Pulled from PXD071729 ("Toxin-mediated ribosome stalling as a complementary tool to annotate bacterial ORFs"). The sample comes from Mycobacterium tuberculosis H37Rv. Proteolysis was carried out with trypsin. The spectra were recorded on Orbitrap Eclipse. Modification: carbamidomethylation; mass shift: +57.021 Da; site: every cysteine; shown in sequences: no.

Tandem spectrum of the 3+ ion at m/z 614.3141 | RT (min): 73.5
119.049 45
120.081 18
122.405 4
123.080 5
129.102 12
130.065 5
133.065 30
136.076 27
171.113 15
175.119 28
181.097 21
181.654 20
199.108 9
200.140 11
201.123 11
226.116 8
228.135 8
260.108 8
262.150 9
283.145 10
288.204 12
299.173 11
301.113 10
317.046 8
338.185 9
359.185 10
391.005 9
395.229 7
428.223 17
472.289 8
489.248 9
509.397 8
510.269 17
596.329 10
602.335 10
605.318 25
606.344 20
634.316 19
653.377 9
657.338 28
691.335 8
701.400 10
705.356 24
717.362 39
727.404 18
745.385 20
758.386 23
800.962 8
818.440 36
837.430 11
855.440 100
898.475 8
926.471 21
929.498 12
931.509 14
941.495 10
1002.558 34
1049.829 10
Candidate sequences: {"M[Oxidation]KVNIDPTAPTFATYR": "almost certain, 99%"}
Modifications: oxidation on M1 | Calculated mass: 1839.9189 Da | Mass error: +0.8 ppm | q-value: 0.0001 | Protein: Conserved protein (Rv2683, I6X540) | Organism: Mycobacterium tuberculosis | Measured neutral mass: 1839.920 Da
Ion assignments: 120.08 -> immonium F; 136.08 -> immonium Y; 175.12 -> y1; 338.19 -> y2; 359.19 -> b6^2+; 428.22 -> y7^2+; 489.25 -> b4; 510.27 -> y4; 602.34 -> b5; 657.34 -> y5; 717.36 -> b6; 758.39 -> y6; 837.43 -> y7-H2O; 855.44 -> y7; 926.47 -> y8